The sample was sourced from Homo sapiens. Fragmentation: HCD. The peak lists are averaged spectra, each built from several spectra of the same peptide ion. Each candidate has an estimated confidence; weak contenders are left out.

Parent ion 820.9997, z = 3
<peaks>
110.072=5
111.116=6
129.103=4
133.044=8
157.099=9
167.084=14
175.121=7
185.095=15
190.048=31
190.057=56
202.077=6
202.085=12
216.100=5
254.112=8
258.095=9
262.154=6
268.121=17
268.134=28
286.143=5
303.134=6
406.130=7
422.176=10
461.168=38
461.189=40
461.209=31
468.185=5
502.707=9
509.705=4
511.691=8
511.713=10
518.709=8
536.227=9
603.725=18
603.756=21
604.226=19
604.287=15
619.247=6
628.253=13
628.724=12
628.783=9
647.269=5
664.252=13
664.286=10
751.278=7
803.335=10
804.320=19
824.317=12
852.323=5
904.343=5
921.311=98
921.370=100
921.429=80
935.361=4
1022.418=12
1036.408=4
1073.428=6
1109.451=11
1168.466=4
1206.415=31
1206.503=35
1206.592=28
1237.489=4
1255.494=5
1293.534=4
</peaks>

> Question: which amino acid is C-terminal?
R, that is, arginine.

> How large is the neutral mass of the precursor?
2459.977 Da, from (m/z − 1.00728) × 3.

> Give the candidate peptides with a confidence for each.
1. (+42.01)-M(+15.99)DTKGC(+57.02)TTTNSPSTPC(+57.02)QNC(+57.02)SR, 0.99

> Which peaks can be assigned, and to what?
Imm-C(cam) at 133.044, int. SP-CO at 157.099, int. SP-H2O at 167.084, y1 at 175.121, int. SP at 185.095, b1 at 190.057, int. NS at 202.085, int. TN at 216.100, int. PC(+57.02) at 258.095, y2 at 262.154, int. PST-H2O at 268.134, int. PST at 286.143, int. TNS at 303.134, b3 at 406.130, y7 2+ at 461.189, b8-H2O 2+ at 468.185, y8-H2O 2+ at 502.707, y8 2+ at 511.713, b9-H2O 2+ at 518.709, y4 at 536.227, y10 2+ at 603.756, b11-H2O 2+ at 619.247, b11 2+ at 628.253, y11 2+ at 647.269, y5 at 664.286, b6 at 751.278, y6 at 824.317, b7 at 852.323, y7-NH3 at 904.343, y7 at 921.370, b8-H2O at 935.361, y8 at 1022.418, b9-H2O at 1036.408, y9 at 1109.451, b10 at 1168.466, y10 at 1206.503, b11-H2O at 1237.489, b11 at 1255.494, y11 at 1293.534

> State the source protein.
Keratin, type I cytoskeletal 39 (KRT39, Q6A163), residues 1 to 21.

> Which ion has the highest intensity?
The m/z 921.370 peak is y7, meaning the last 7 residues (PCQNCSR), charge 1+.

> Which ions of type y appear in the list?
y1, y2, y4, y5, y6, y7, y8, y9, y10 and y11.